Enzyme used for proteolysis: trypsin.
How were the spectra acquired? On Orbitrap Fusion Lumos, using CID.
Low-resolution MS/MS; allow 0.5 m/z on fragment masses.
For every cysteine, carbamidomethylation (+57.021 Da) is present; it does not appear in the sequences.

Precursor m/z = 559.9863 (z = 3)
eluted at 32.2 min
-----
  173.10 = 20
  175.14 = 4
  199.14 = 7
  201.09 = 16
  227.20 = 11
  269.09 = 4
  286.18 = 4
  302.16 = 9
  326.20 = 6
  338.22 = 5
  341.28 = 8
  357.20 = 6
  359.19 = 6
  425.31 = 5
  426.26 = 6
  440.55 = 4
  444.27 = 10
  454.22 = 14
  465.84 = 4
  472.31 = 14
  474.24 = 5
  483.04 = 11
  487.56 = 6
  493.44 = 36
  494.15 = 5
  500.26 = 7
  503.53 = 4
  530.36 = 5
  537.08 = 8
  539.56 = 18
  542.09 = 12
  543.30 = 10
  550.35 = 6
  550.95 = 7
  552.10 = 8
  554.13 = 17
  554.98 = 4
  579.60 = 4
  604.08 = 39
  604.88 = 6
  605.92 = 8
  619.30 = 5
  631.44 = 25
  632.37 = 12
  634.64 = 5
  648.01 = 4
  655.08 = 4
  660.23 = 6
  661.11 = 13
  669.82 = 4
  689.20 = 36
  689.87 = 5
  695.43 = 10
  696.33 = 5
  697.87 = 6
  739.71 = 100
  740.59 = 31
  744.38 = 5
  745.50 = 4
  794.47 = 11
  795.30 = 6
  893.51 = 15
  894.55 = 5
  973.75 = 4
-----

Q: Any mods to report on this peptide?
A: No modifications to list.

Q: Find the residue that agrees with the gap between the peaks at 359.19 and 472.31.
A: The gap comes to 113.12. The residue that fits is leucine or isoleucine (L/I), residue mass 113.08.

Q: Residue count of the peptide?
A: 16 residues.

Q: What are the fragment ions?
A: a2 (173.10); y1 (175.14); b2 (201.09); b3 (302.16); b4-18 (341.28); b4 (359.19); b8^2 (426.26); a5 (444.27); b5-18 (454.22); b5 (472.31); y9^2 (483.04); y14^3 (493.44); y10^2 (539.56); precursor-18^3 (554.13); y11^2 (604.08); y13^2 (689.20); y14^2 (739.71)

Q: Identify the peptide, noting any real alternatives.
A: SITGIEIHPGATIGRR - very high, 99%

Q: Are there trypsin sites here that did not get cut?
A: Cleavage did not occur after R15; the total is 1.

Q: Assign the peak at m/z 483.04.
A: m/z 483.04 is identified as y9^2, representing the last 9 residues (HPGATIGRR), charge 2+.